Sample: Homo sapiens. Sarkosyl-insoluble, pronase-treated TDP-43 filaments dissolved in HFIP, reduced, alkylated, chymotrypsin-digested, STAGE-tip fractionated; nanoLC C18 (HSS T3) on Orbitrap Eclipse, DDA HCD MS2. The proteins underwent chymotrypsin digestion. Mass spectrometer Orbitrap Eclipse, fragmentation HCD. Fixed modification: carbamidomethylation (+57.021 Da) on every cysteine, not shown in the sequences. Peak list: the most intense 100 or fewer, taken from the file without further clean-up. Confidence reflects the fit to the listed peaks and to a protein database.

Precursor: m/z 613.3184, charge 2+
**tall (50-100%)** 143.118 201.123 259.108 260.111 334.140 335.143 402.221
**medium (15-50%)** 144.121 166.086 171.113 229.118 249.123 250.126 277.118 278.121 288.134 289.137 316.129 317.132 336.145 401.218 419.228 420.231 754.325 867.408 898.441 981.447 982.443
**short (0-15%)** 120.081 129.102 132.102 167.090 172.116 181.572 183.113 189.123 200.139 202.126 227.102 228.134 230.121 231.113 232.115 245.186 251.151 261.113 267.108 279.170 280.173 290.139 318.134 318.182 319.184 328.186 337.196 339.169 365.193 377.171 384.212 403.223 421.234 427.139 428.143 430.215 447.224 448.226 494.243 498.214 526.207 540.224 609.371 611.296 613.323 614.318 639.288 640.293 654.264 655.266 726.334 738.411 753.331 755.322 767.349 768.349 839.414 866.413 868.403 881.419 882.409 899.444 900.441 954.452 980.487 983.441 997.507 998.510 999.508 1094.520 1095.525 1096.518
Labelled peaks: y1 +L = 132.102, y2 +L = 245.186, y5 +HLN = 609.371, y6 +E = 738.411, y7 +C = 898.441, y8 +V = 997.507, b2 +DL = 229.118, b3 +V = 328.186, b6 +CEH = 754.325, b7 +L = 867.408, b8 +N = 981.447, b9 +L = 1094.520, y7-NH3 = 881.419, y8-NH3 = 980.487, a2 = 201.123, HLN internal = 365.193, CEH internal = 427.139, VCEH internal = 526.207, CEHL internal = 540.224, a2 isotope = 202.126, b2 isotope = 230.121, CEH internal isotope = 428.143, b6 isotope = 755.322, b7 isotope = 868.403, y7 isotope = 899.444, y7 2nd isotope = 900.441, b8 isotope = 982.443, b8 2nd isotope = 983.441, y8 isotope = 998.510, y8 2nd isotope = 999.508, b9 isotope = 1095.525
Sequence: DLVCEHLNLL
ID confidence: near certain, 99%
Modifications: only the fixed ones
Elemental formula: C53H88N14O17S
Monoisotopic mass: 1224.6173 Da
Mass error: +4.1 ppm
Explained intensity: 26%
Bonds covered: 8 of 9
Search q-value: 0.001
Species: Homo sapiens